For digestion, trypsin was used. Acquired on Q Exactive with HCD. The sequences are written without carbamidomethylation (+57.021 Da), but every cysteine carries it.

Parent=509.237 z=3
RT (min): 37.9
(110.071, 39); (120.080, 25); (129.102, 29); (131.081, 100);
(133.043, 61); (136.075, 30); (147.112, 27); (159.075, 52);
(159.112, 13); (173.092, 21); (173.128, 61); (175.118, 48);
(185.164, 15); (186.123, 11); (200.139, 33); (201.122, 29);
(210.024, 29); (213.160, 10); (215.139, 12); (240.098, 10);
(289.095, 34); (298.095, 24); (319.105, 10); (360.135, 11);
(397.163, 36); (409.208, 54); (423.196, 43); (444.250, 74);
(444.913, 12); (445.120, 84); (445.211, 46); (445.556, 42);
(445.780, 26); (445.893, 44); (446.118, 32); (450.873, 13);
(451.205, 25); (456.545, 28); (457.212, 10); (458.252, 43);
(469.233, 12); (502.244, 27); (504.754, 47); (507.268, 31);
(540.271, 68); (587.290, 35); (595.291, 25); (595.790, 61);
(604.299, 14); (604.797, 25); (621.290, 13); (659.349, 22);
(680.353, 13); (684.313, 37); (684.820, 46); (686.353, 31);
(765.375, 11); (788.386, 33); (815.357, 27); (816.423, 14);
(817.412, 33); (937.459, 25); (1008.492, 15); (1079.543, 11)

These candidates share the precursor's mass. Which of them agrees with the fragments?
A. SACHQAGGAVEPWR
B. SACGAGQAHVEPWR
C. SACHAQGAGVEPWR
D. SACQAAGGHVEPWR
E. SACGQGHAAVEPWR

SACQAAGGHVEPWR, candidate D.

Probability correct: 0.99
Assigned peaks:
131.08 → a2
540.27 → y10 2+
595.79 → y11-NH3 2+
133.04 → Imm-C(cam)
159.08 → b2
175.12 → y1
504.75 → y9 2+
684.82 → y12 2+ iso1
423.20 → GHVE internal
458.25 → y3
110.07 → Imm-H
684.31 → y12 2+
587.29 → y4
686.35 → y5
456.55 → y12 3+
595.29 → y11-H2O 2+
937.46 → y8
1008.49 → y9
604.30 → y11 2+
469.23 → y8 2+
1079.54 → y10
360.14 → ACQ internal
319.11 → b3